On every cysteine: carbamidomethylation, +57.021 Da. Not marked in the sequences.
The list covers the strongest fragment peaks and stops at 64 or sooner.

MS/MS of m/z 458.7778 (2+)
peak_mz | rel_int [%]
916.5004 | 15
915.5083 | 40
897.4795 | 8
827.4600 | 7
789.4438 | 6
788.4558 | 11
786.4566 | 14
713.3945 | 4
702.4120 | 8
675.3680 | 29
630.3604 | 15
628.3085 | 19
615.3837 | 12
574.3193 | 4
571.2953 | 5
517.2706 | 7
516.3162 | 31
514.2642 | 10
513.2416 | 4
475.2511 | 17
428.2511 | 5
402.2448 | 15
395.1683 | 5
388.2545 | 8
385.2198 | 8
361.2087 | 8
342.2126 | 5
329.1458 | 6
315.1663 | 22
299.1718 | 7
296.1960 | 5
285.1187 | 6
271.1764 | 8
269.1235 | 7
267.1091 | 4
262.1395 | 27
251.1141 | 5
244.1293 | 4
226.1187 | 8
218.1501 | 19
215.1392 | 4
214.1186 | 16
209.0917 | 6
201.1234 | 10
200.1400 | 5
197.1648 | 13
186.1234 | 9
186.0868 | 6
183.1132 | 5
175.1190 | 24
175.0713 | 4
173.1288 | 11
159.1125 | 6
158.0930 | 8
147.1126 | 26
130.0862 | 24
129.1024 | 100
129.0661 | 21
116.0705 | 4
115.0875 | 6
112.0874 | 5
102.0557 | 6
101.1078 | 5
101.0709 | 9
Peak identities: 147.11 (y1 +K), 262.14 (y2 +D), 361.21 (y3 +V), 475.25 (y4 +N), 574.32 (y5 +V), 675.37 (y6 +T), 788.46 (y7 +L), 129.10 (y1-H2O), 130.09 (y1-NH3), 244.13 (y2-H2O), 101.11 (a1)
Match: KLTVNVDK 0.99
Modified residues: none
Molecular formula: C40H73N11O13
Calculated mass: 915.5389 Da
Mass error: +2.3 ppm
Matched intensity: 33%
Bond coverage: 7 of 7
Source protein: Large ribosomal subunit protein uL15 (rplO, A0A0B7GXM8)
Measured neutral mass: 915.541 Da
Residues the ladder does not order: none
Likely interfering peptide: ERLDNIR (2+), giving 175.12 (y1), 402.24 (y3), 514.26 (b4), 517.27 (y4), 628.31 (b5), 630.36 (y5), 786.46 (y6)

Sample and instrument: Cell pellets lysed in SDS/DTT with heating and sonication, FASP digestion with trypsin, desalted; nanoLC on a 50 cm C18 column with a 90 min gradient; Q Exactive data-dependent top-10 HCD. The sample: material: cell pellet. Cleavage enzyme: trypsin. The mass spectrometer was Q Exactive.